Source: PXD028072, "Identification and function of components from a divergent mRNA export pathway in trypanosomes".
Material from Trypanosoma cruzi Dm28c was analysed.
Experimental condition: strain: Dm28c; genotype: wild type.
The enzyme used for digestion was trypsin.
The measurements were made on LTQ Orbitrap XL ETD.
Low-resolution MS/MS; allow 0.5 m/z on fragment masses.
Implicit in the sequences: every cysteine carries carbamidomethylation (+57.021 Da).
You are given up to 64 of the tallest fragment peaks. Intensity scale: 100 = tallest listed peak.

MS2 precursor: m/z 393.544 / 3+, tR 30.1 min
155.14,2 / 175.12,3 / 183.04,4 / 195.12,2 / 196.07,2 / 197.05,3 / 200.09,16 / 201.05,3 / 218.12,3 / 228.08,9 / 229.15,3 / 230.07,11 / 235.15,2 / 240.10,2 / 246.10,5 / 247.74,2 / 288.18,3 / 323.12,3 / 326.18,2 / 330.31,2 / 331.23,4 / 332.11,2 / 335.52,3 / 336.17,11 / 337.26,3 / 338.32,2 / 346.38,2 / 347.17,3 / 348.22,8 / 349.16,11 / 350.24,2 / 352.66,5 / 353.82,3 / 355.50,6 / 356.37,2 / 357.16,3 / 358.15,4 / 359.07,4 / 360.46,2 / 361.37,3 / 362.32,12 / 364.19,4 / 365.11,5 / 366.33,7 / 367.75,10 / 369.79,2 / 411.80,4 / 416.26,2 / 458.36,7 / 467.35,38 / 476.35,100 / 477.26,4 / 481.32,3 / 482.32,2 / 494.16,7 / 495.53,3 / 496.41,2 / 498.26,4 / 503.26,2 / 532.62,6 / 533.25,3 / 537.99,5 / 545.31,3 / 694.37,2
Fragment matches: y1 +R (175.12) | y2 +A (246.10) | y8^2 (476.35) | b2 +NI (228.08) | b3 +E (357.16) | b8^2 (467.35) | a2 (200.09)
Proposed peptide: NIEKAETFAR (99%)
Elemental formula: C51H83N15O17
Monoisotopic mass: 1177.6091 Da
Share of listed intensity explained: 44%
Backbone bonds with an ion: 4 of 9
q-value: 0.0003
Protein match: Putative malate dehydrogenase (TCDM_10378, V5D3E1)
Species: Trypanosoma cruzi